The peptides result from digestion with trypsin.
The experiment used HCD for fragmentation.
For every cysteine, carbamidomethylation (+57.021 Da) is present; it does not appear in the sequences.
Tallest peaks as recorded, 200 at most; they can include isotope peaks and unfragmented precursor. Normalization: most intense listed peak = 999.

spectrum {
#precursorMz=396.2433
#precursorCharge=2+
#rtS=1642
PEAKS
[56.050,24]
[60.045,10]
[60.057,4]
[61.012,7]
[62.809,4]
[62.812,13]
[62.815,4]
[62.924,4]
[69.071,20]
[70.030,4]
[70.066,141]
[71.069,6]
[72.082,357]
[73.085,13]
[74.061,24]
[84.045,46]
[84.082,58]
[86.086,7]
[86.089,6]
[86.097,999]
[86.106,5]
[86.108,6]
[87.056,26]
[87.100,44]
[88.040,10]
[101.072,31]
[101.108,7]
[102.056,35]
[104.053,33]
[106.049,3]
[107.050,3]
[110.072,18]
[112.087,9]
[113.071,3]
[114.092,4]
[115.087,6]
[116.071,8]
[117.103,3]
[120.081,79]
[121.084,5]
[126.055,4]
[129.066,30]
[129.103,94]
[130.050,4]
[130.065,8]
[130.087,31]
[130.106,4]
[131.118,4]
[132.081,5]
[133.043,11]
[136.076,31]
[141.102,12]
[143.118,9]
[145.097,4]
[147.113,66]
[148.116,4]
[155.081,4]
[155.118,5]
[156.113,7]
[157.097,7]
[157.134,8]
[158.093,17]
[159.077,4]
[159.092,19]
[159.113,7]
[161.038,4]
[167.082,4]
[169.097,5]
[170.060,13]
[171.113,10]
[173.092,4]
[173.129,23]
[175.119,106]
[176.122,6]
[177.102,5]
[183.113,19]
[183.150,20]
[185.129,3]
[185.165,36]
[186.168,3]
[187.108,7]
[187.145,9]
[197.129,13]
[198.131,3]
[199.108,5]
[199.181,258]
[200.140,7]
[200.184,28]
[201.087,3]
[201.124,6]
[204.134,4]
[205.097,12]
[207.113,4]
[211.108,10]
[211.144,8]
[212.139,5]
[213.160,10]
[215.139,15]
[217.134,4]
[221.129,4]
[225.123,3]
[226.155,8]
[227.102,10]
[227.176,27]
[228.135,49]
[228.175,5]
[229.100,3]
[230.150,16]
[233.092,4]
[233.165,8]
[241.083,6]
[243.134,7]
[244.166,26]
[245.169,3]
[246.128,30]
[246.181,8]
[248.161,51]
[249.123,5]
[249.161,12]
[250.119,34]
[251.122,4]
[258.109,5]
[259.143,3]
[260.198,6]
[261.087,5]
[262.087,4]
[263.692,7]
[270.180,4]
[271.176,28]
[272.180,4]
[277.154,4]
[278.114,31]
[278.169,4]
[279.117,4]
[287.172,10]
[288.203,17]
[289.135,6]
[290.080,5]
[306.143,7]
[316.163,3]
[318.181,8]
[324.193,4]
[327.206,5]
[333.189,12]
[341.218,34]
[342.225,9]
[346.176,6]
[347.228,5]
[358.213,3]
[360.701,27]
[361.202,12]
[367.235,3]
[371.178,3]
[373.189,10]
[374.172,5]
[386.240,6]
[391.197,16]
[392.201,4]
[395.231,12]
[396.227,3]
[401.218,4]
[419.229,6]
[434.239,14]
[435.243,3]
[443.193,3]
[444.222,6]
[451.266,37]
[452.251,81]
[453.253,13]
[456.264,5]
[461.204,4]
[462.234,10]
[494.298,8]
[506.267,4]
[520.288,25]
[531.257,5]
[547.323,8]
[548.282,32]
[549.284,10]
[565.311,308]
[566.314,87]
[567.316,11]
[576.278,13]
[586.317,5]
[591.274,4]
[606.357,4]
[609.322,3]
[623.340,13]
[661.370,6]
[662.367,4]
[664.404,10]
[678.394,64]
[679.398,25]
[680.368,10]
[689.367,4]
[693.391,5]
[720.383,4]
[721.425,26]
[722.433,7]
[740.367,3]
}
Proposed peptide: LIGGYIR (98%)
Modified residues: none | Calculated monoisotopic mass: 790.4701 Da | Bonds covered: 5 of 6 | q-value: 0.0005 | Precursor neutral mass: 790.472 Da | Residues whose order the peaks leave open: none
Assignments: imm L/I (86.10); imm R-NH3 (112.09); imm Y (136.08); internal-IG-CO (143.12); y1-NH3+ (158.09); internal-IG (171.11); y1+ (175.12); y1+ 13C (176.12); a2+ (199.18); a2+ 13C (200.18); b2+ (227.18); internal-IGG (228.14); internal-YI-CO (249.16); y2-NH3+ (271.18); y2-NH3+ 13C (272.18); internal-YI (277.15); internal-GGY (278.11); internal-GGY 13C (279.12); y2+ (288.20); b4+ (341.22); internal-IGGY (391.20); internal-IGGY 13C (392.20); y3-NH3+ (434.24); y3-NH3+ 13C (435.24); y3+ (451.27); y5-NH3+ (548.28); y5-NH3+ 13C (549.28); y5+ (565.31); y5+ 13C (566.31); y5+ 13C2 (567.32); y6-NH3+ (661.37); y6+ (678.39); y6+ 13C (679.40)